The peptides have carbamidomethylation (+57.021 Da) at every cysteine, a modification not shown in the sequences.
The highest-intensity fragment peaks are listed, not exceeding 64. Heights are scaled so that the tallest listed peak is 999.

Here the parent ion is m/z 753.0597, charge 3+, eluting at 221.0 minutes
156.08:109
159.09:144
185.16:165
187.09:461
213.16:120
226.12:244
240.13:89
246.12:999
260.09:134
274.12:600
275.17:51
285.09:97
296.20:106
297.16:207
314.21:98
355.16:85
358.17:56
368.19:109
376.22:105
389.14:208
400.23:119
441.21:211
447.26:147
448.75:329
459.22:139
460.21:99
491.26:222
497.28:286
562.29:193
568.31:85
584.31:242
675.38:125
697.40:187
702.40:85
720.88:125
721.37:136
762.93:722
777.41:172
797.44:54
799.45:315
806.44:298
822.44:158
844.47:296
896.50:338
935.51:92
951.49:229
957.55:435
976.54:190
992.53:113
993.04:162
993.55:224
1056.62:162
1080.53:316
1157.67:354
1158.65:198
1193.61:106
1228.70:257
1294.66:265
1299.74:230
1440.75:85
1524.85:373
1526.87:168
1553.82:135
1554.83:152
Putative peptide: SWDGSLSPQAATVLFLHATQK - confident, 99%
Elemental formula: C102H157N27O31 | Theoretical neutral mass: 2256.1539 Da | Mass error: +1.5 ppm | Bonds covered: 15 of 20 | Organism: Homo sapiens
Peak labels:
* 275.17 = y2 +QK
* 376.22 = y3 +T
* 447.26 = y4 +A
* 584.31 = y5 +H
* 697.40 = y6 +L
* 844.47 = y7 +F
* 957.55 = y8 +L
* 1056.62 = y9 +V
* 1157.67 = y10 +T
* 1228.70 = y11 +A
* 1299.74 = y12 +A
* 1524.85 = y14 +PQ
* 762.93 = y14 2+
* 806.44 = y15 2+ +S
* 992.53 = y19 2+
* 274.12 = b2 +SW
* 389.14 = b3 +D
* 797.44 = y15-H2O 2+
* 246.12 = a2
* 226.12 = internal-PQ
* 260.09 = internal-DGS
* 296.20 = internal-TVL-H2O
* 297.16 = internal-PQA
* 314.21 = internal-TVL
* 368.19 = internal-PQAA
* 568.31 = internal-PQAATV
* 159.09 = immonium W
Looks chimeric with: VLGDHLLLDPTHELPPYTPPPMLSPVR, 4+, precursor 751.91. Ions: b2 213.16, y6 702.40, y7 799.45, y8 896.50, b9 976.54, y9 993.55, b13 1440.75, b14 1553.82

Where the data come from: Biological source: Homo sapiens. Conditions of this sample: material: peripheral blood mononuclear cell nuclear extract; treatment: none (nuclear proteome); extract: nuclear extract, FASP digest; method: label-free, SAX fractionation; fraction: SAX pH 5. Fragmented by HCD.